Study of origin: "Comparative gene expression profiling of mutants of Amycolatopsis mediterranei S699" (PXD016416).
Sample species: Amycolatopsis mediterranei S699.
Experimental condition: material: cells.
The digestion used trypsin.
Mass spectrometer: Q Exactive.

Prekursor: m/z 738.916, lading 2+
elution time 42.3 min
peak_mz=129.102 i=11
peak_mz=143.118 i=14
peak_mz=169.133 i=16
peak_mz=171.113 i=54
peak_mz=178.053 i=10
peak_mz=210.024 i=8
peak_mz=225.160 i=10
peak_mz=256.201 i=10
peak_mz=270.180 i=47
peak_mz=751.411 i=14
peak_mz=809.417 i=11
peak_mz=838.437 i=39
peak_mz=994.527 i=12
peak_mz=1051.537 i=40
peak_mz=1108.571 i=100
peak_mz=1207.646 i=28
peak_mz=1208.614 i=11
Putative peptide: VAVVGGGVSGLTAAYR - strong, 90%
Modified residues: none; Theoretical neutral mass: 1475.8096 Da; Matched intensity: 80%; Bond coverage: 7 of 15; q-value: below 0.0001; Source protein: Coproporphyrinogen III oxidase (RAM_13440, A0A9R0NV18); Protein's organism: Amycolatopsis mediterranei; Precursor neutral mass: 1475.817 Da
Fragment assignments:
peak_mz=129.102 i=11 id=unknown
peak_mz=143.118 i=14 id=a2
peak_mz=169.133 i=16 id=unknown
peak_mz=171.113 i=54 id=b2
peak_mz=178.053 i=10 id=unknown
peak_mz=210.024 i=8 id=unknown
peak_mz=225.160 i=10 id=unknown
peak_mz=256.201 i=10 id=unknown
peak_mz=270.180 i=47 id=b3
peak_mz=751.411 i=14 id=y7
peak_mz=809.417 i=11 id=unknown
peak_mz=838.437 i=39 id=y8
peak_mz=994.527 i=12 id=y10
peak_mz=1051.537 i=40 id=y11
peak_mz=1108.571 i=100 id=y12
peak_mz=1207.646 i=28 id=y13
peak_mz=1208.614 i=11 id=unknown